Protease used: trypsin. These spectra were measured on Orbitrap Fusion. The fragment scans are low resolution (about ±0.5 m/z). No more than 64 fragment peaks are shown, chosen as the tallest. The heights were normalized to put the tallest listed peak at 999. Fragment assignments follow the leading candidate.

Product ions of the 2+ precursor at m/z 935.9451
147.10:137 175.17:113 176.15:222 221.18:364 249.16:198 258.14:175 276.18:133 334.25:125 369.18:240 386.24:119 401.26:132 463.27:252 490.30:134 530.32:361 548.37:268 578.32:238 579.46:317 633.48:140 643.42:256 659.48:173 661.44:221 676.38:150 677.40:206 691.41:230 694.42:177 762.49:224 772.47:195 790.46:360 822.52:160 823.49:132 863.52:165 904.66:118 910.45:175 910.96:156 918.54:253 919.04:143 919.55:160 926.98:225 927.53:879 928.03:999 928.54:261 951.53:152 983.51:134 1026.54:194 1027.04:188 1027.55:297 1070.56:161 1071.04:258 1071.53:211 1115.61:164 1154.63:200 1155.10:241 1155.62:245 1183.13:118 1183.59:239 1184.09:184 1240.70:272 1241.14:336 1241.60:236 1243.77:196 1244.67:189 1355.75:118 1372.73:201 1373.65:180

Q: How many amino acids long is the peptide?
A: Residues: 14.

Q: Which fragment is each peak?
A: 175.17 [y1]; 579.46 [y4]; 694.42 [y5]; 822.52 [y6]; 951.53 [y7]; 1243.77 [y9]; 1372.73 [y10]; 258.14 [b2]; 386.24 [b3]; 676.38 [y5-H2O]; 677.40 [y5-NH3]; 369.18 [b3-NH3]; 926.98 [prec-H2O 2+]; 1244.67 [y9 isotope]; 1373.65 [y10 isotope]

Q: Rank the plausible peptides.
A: QEQLEEYEKDYLQR (prob. 0.99)

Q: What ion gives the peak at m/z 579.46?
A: m/z 579.46 is identified as y4, representing the last 4 residues (YLQR), charge 1+.